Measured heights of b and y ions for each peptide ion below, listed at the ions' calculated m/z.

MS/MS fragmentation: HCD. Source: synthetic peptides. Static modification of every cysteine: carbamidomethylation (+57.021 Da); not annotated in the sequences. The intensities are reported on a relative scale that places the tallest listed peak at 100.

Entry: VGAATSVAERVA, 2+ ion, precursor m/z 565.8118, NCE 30
[157.097,42] = b2
[189.123,5] = y2
[228.134,67] = b3
[299.171,28] = b4
[345.224,9] = y3
[400.219,8] = b5
[416.730,4] = y8^2
[471.754,18] = b10^2
[474.267,20] = y4
[521.288,5] = b11^2
[545.304,80] = y5
[586.320,3] = b7
[644.373,42] = y6
[731.405,100] = y7
[832.452,99] = y8
[903.489,42] = y9
[942.500,6] = b10
[974.527,13] = y10
[1031.548,33] = y11

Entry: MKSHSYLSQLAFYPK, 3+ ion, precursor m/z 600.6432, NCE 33
[147.113,21] = y1
[244.166,100] = y2
[260.143,3] = b2
[286.136,2] = b5^2
[347.175,2] = b3
[367.668,7] = b6^2
[407.229,27] = y3
[424.210,13] = b7^2
[467.726,8] = b8^2
[484.234,3] = b4
[531.755,12] = b9^2
[554.297,17] = y4
[571.266,6] = b5
[588.298,12] = b10^2
[623.816,5] = b11^2
[625.334,43] = y5
[697.350,2] = b12^2
[727.377,1] = y12^2
[734.329,10] = b6
[738.419,31] = y6
[834.941,2] = y14^2
[847.413,12] = b7
[866.477,9] = y7
[934.445,6] = b8
[953.509,15] = y8
[1062.504,9] = b9
[1066.593,2] = y9
[1316.688,2] = y11

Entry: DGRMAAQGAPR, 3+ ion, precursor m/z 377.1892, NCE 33
[136.589,5] = y2^2
[165.082,2] = b3^2
[172.108,2] = y3^2
[175.119,18] = y1
[266.121,3] = b5^2
[272.172,36] = y2
[301.639,3] = b6^2
[329.157,25] = b3
[343.209,9] = y3
[400.230,100] = y4
[460.197,15] = b4
[507.767,1] = y10^2
[528.289,19] = y5
[531.234,50] = b5
[599.326,3] = y6
[602.271,34] = b6
[730.330,1] = b7
[787.352,3] = b8